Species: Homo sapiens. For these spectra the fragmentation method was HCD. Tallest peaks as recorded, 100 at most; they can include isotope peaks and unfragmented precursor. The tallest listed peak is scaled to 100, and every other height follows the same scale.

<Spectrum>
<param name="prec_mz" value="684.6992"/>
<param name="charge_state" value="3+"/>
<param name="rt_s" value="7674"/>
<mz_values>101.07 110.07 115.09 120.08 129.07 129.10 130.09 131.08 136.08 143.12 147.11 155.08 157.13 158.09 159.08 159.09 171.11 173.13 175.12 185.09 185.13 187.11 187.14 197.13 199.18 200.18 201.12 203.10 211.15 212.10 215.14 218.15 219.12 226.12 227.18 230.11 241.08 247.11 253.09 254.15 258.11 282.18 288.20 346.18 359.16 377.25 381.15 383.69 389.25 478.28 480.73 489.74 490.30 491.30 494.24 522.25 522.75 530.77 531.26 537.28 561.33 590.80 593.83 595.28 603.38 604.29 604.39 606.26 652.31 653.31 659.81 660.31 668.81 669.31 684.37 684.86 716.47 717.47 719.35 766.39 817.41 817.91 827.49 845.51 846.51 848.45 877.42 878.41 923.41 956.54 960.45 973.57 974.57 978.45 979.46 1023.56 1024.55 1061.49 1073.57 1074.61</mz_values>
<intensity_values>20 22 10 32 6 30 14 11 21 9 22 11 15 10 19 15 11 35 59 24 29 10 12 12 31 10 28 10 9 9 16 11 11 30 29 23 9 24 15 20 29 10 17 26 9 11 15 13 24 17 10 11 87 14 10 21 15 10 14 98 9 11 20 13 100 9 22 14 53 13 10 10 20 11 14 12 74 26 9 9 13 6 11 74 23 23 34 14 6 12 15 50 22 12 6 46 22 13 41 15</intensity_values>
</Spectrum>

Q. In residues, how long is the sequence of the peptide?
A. 19 residues long.

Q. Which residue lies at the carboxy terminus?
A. The residue is arginine (R).

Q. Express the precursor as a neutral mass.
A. 2051.076 Da, calculated as (m/z − 1.00728) × 3.

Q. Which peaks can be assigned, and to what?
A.
mz,ion
175.12,y1
288.20,y2
389.25,y3
490.30,y4
603.38,y5
716.47,y6
845.51,y7
973.57,y8
1074.61,y9
159.08,b2
537.28,b6
652.31,b7
877.42,b9
978.45,b10
489.74,b10(2+)
604.29,b12(2+)
668.81,b13(2+)
158.09,y1-17
827.49,y7-18
956.54,y8-17
478.28,y8-18(2+)
254.15,b3-18
960.45,b10-18
480.73,b10-18(2+)
1061.49,b11-18
531.26,b11-18(2+)
595.28,b12-18(2+)
659.81,b13-18(2+)
131.08,a2
129.07,internal GA
143.12,internal LG-28
171.11,internal LG
173.13,internal SL-28
185.09,internal TT-18
187.14,internal LT-28
197.13,internal LT-18
199.18,internal LL-28
201.12,internal SL
203.10,internal TT
212.10,internal QT-18
215.14,internal LT
226.12,internal PQ
227.18,internal LL
230.11,internal QT
253.09,internal HD
258.11,internal QE
359.16,internal TQE
381.15,internal GAHD
101.07,Q immonium
110.07,H immonium
200.18,internal LL-28 iso1
491.30,y4 iso1
604.39,y5 iso1
653.31,b7 iso1
660.31,b13-18(2+) iso1
669.31,b13(2+) iso1
717.47,y6 iso1
846.51,y7 iso1
974.57,y8 iso1
979.46,b10 iso1

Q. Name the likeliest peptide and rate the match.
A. ASLGAHDPQTTQELLTTLR 0.99

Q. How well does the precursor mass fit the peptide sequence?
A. Computed m/z 684.6955, giving +5.4 ppm error.

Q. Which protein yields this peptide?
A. Tetratricopeptide repeat protein 38 (TTC38, Q5R3I4), residues 339 to 357.

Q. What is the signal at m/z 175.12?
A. You are looking at y1 at m/z 175.12, which corresponds to the last residue (R), charge 1+.

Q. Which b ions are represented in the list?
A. b2, b6, b7, b9, b10, b12 and b13.